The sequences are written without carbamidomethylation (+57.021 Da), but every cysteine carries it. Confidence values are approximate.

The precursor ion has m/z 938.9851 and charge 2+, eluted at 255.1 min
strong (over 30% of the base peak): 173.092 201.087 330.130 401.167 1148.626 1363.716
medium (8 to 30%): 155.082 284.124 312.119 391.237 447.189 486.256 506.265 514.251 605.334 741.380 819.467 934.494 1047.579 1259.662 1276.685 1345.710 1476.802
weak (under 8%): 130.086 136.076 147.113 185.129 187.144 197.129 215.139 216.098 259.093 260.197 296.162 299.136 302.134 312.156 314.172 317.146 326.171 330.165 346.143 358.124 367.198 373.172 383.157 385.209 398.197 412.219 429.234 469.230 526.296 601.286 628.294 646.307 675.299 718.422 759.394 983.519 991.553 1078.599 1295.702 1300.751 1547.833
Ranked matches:
* AEEAISQTIDTIVDMIK 0.99
Mods: none
Formula: C80H137N19O30S
Theoretical neutral mass: 1875.9499 Da
Explained intensity: 84%
Bonds covered: 15 of 16
Species: Homo sapiens
Order not shown by the fragments: A1-E2
What each peak is: y1 147.113, y2 260.197, y3 391.237, y4 506.265, y5 605.334, y6 718.422, y7 819.467, y8 934.494, y9 1047.579, y10 1148.626, y11 1276.685, y12 1363.716, y13 1476.802, y14 1547.833, b2 201.087, b3 330.130, b4 401.167, b5 514.251, b6 601.286, y1-NH3 130.086, y11-NH3 1259.662, y12-H2O 1345.710, b3-H2O 312.119, b4-H2O 383.157, a2 173.092, a3 302.134, a4 373.172, a5 486.256, internal AI 185.129, internal TI-CO 187.144, internal TI-H2O 197.129, internal TI 215.139, internal SQ 216.098, internal EE 259.093, internal EAI-H2O 296.162, internal SQT-H2O 299.136, internal TID-H2O 312.156, internal EAI 314.172, internal SQT 317.146, internal TID 330.165, internal VDM 346.143, internal DTIV 429.234

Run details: The biological source of the sample is Homo sapiens. Conditions of this sample: material: colon mucosa biopsy (sigmoid); clinical group: healthy control; method: nanoLC C18, Q Exactive Plus, positive DDA, label-free. These are HCD spectra.